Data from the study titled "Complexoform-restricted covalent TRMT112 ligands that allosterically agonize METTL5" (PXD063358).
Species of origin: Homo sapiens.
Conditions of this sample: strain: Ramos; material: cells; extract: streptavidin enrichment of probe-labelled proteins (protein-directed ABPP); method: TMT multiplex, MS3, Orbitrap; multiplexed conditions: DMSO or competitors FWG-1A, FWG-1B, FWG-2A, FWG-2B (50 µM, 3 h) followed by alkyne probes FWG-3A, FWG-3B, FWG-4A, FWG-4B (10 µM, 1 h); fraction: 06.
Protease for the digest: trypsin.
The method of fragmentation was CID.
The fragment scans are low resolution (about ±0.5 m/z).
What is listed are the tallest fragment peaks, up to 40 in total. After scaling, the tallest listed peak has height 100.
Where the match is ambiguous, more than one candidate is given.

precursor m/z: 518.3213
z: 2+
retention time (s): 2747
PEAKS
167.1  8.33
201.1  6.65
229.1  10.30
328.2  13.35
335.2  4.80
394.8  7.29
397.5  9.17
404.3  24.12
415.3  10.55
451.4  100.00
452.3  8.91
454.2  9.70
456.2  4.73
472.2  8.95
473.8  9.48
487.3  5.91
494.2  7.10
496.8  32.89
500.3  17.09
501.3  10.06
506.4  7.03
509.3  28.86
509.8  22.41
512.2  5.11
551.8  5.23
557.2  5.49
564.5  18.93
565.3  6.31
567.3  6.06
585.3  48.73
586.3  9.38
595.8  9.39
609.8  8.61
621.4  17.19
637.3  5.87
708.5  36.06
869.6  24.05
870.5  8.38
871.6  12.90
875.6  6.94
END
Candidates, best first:
#1 DIVSGLK(tmtpro) (90%)
#2 DLVSGLK(tmtpro) (5%)
Mass alone cannot separate the I and L versions.
Molecular formula: C40[13C]7H83N9[15N]2O14 | Error: -1.5 ppm | Matched intensity: 60% | Cleavages seen: 5 of 6 | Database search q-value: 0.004 | Stretches of unproven order: D1-I2
Fragment annotation for the first candidate:
mz,ion
201.1,a2
229.1,b2
328.2,b3
404.3,y5++
415.3,b4
451.4,y1
452.3,y1 13C
454.2,b5-H2O
472.2,b5
509.3,precursor-H2O++
564.5,y2
565.3,y2 13C
567.3,b6-H2O
585.3,b6
586.3,b6 13C
621.4,y3
708.5,y4